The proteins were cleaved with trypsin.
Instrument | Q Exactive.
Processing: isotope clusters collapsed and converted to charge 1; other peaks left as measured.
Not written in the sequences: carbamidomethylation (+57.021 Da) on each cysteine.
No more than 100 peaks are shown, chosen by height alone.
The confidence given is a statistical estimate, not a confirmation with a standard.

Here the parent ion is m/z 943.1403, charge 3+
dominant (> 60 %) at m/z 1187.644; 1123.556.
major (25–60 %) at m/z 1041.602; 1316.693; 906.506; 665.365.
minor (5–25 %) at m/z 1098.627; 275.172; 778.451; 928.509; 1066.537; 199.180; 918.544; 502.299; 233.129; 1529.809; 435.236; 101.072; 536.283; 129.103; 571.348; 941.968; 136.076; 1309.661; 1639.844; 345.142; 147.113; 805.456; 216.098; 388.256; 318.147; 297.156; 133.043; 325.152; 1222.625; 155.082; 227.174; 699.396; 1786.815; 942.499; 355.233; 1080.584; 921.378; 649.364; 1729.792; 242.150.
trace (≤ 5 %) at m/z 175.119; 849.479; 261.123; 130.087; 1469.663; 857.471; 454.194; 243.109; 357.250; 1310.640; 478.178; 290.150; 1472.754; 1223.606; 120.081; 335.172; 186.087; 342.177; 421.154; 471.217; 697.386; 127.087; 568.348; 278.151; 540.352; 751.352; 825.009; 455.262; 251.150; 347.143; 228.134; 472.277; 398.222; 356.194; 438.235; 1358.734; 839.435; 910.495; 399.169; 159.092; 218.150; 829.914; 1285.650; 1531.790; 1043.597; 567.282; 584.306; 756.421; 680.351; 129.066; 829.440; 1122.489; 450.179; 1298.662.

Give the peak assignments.
147.11 -> y_1 +K; 218.15 -> y_2 +A; 275.17 -> y_3 +G; 388.26 -> y_4 +L; 502.30 -> y_5 +N; 665.37 -> y_6 +Y; 778.45 -> y_7 +L; 849.48 -> y_8 +A; 906.51 -> y_9 +G; 1066.54 -> y_10 +C; 1123.56 -> y_11 +G; 1222.63 -> y_12 +V; 1309.66 -> y_13 +S; 1729.79 -> y_16 +PYC; 1786.82 -> y_17 +G; 472.28 -> b_4; 571.35 -> b_5 +V; 699.40 -> b_7 +GA; 756.42 -> b_8 +G; 857.47 -> b_9 +T; 928.51 -> b_10 +A; 1041.60 -> b_11 +I; 1098.63 -> b_12 +G; 1358.73 -> b_14 +PY; 129.10 -> y_1-H2O; 130.09 -> y_1-NH3; 910.50 -> b_10-H2O; 101.07 -> int GA-CO; 127.09 -> int GP-CO; 129.07 -> int GA; 155.08 -> int GP; 186.09 -> int GAG; 228.13 -> int NL; 233.13 -> int PY-CO; 242.15 -> int AIG; 261.12 -> int PY; 318.15 -> int GPY; 356.19 -> int NLGA; 421.15 -> int PYC; 478.18 -> int GPYC; 133.04 -> immonium C(cam); 136.08 -> immonium Y

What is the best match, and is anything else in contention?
{"KTLEVGAGTAIGPYCSVGCGALYNLGAK": "99%"}

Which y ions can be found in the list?
y1, y2, y3, y4, y5, y6, y7, y8, y9, y10, y11, y12, y13, y16 and y17.